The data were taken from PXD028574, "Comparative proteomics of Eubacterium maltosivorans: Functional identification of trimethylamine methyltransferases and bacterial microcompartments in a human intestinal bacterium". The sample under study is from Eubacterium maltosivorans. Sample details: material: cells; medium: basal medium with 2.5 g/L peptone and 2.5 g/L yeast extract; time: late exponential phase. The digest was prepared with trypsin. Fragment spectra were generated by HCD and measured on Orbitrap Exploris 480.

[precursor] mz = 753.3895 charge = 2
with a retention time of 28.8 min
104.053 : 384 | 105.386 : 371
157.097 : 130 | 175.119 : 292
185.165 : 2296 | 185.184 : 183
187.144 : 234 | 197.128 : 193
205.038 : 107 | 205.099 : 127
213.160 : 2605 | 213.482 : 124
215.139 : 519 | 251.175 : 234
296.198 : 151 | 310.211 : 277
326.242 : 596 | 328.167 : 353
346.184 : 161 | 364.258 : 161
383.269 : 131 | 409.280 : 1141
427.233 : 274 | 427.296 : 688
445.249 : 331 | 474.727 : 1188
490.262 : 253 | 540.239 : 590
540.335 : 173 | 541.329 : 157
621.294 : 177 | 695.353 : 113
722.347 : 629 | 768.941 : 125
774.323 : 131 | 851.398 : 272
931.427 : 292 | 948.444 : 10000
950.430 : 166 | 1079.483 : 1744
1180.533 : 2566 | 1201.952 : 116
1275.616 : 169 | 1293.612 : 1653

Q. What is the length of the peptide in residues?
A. The peptide is 13 residues long.

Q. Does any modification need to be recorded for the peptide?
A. Negative.

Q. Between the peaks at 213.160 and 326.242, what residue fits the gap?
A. The step is 113.082; leucine or isoleucine (L/I) has residue mass 113.084 and matches it.

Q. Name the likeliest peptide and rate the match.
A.
* VILTMPETMSVER (firm, 99%)

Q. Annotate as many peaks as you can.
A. Imm-M at 104.053, y1 at 175.119, a2 at 185.165, int. LT-CO at 187.144, int. LT-H2O at 197.128, b2 at 213.160, int. LT at 215.139, b3 at 326.242, b4-H2O at 409.280, b4 at 427.296, y8 2+ at 474.727, y4 at 490.262, y9 2+ at 540.239, y5 at 621.294, y12-NH3 2+ at 695.353, y6 at 722.347, y7 at 851.398, y8-NH3 at 931.427, y8 at 948.444, y9 at 1079.483, y10 at 1180.533, y11-H2O at 1275.616, y11 at 1293.612

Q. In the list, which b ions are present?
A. b2, b3 and b4.